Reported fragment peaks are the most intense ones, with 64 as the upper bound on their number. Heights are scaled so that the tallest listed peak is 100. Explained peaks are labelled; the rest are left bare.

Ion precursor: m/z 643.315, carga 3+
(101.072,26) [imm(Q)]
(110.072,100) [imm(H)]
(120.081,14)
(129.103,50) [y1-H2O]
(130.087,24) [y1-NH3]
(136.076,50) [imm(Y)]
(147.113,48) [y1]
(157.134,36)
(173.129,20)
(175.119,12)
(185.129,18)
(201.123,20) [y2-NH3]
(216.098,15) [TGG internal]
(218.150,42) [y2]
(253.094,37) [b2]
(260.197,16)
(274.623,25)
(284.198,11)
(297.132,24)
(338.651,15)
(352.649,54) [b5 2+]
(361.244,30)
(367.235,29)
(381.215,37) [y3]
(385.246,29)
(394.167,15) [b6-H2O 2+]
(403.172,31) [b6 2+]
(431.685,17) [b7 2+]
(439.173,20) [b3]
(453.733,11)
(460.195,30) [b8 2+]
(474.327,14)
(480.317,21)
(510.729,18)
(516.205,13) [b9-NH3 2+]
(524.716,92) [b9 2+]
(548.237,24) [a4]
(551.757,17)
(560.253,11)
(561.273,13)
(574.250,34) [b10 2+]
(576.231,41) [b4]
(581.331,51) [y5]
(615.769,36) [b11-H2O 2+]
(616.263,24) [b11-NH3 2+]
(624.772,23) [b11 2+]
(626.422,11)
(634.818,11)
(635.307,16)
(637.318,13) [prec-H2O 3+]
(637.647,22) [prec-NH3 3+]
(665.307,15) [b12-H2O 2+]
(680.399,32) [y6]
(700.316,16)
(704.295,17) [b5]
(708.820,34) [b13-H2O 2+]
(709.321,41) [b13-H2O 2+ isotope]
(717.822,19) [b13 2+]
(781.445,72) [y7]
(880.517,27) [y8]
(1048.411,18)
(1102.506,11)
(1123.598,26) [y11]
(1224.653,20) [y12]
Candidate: HDWHQTGGEVTVSIYAK
How sure: 99%
Mods: none
Formula: C86H126N24O27
Matched intensity: 73%
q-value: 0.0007
Species: Gallus gallus
Observed mass: 1926.923 Da
Residues whose order the peaks leave open: H1-D2

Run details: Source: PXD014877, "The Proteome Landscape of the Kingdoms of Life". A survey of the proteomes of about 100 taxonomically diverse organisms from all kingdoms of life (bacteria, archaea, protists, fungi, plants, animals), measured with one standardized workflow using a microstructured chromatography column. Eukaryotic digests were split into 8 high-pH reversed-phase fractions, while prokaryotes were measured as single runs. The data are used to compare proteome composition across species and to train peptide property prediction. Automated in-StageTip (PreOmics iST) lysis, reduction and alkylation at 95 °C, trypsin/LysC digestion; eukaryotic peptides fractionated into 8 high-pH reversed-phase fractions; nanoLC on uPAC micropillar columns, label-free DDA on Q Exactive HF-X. Proteins were digested with trypsin. For these spectra the fragmentation method was HCD.